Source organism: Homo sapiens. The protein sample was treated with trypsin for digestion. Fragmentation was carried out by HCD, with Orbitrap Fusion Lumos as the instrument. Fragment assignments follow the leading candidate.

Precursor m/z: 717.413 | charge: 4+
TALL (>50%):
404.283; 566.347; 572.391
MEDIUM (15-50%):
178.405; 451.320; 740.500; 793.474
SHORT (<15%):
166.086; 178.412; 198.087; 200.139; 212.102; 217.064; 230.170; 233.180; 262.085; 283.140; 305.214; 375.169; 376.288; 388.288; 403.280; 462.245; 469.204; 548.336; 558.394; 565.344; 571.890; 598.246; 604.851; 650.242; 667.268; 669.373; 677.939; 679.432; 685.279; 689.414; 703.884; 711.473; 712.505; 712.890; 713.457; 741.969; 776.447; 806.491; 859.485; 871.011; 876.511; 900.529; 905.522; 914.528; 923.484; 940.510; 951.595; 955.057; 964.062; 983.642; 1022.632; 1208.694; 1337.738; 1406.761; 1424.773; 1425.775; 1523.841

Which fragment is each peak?
y1 +K[TMTpro] at 451.320 | y2 +D at 566.347 | y3 +L at 679.432 | y4 +N at 793.474 | y5 +M[Oxidation] at 940.510 | b1 +[TMTpro]-V at 404.283 | b4 +PPI at 711.473 | b5^2+ +K[TMTpro] at 572.391 | b7^2+ +PN at 677.939 | b8^2+ +A at 713.457 | b9^2+ +G at 741.969 | b10^2+ +E at 806.491 | b11^2+ +E at 871.011 | b12^2+ +S at 914.528 | b13^2+ +V at 964.062 | y2-H2O at 548.336 | y4-NH3 at 776.447 | y5-CH4SO at 876.511 | y5-NH3 at 923.484 | y5-NH3^2+ at 462.245 | b12-H2O^2+ at 905.522 | b13-H2O^2+ at 955.057 | a1 at 376.288 | internal PN at 212.102 | internal M[Oxidation]N at 262.085 | internal PNA at 283.140 | internal M[Oxidation]NL at 375.169 | internal PNAGE at 469.204 | internal PNAGEE at 598.246 | internal PPIK[TMTpro] at 740.500 | internal PPIK[TMTpro]PN at 951.595 | whole tag at 305.214

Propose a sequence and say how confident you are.
[TMTpro]-VPPIK[TMTpro]PNAGEESVM[Oxidation]NLDK[TMTpro]
Confidence in the match: 99%
Other possibilities: n/a